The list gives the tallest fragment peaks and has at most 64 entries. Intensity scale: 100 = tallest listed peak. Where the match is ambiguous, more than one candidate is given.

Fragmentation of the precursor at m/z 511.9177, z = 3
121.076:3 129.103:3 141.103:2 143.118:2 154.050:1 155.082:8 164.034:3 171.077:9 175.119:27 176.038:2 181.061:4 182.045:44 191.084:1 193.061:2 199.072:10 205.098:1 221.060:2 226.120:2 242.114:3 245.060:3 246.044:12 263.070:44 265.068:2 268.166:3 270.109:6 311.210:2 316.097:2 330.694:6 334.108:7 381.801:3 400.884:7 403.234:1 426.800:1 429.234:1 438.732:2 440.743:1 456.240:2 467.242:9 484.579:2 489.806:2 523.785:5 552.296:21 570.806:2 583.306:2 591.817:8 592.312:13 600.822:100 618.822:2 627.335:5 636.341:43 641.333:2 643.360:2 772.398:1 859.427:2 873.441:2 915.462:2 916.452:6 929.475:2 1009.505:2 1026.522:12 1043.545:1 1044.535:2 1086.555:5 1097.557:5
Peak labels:
| m/z | ion |
|---|---|
| 175.12 | y1 +R |
| 403.23 | y3 +LD |
| 330.69 | y5(2+) +TR |
| 438.73 | y7(2+) +SE |
| 467.24 | y8(2+) +G |
| 523.79 | y9(2+) +L |
| 552.30 | y10(2+) +G |
| 600.82 | y11(2+) +P |
| 400.88 | y11(3+) |
| 636.34 | y12(2+) +A |
| 263.07 | b2 +DM[+15.9949] |
| 334.11 | b3 +A |
| 643.36 | y5-NH3 |
| 772.40 | y6-NH3 |
| 859.43 | y7-NH3 |
| 915.46 | y8-H2O |
| 916.45 | y8-NH3 |
| 1086.56 | y10-NH3 |
| 591.82 | y11-H2O(2+) |
| 592.31 | y11-NH3(2+) |
| 627.34 | y12-H2O(2+) |
| 199.07 | b2-CH4SO |
| 245.06 | b2-H2O |
| 270.11 | b3-CH4SO |
| 316.10 | b3-H2O |
| 155.08 | int. PG |
| 226.12 | int. APG |
| 268.17 | int. PGL |
Candidates, best first: {"DM[+15.9949]APGLGSETRLDR": 0.99}
Modifications: oxidation on M2
Mass error: +3.9 ppm
Share of listed intensity explained: 71%
Backbone bonds with an ion: 9 of 13
Measured neutral mass: 1532.731 Da
Order not shown by the fragments: D1-M2, S8-E9, T10-R11, L12-D13

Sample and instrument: This sample is of Homo sapiens origin. Sample details: strain: HEK293T; material: cells; genotype: HA-AKT1 overexpression; time: 48 h post transfection; extract: HA immunoprecipitation, AKT1 gel band. The protease here was trypsin. Mass spectrometer Orbitrap Fusion Lumos, fragmentation HCD.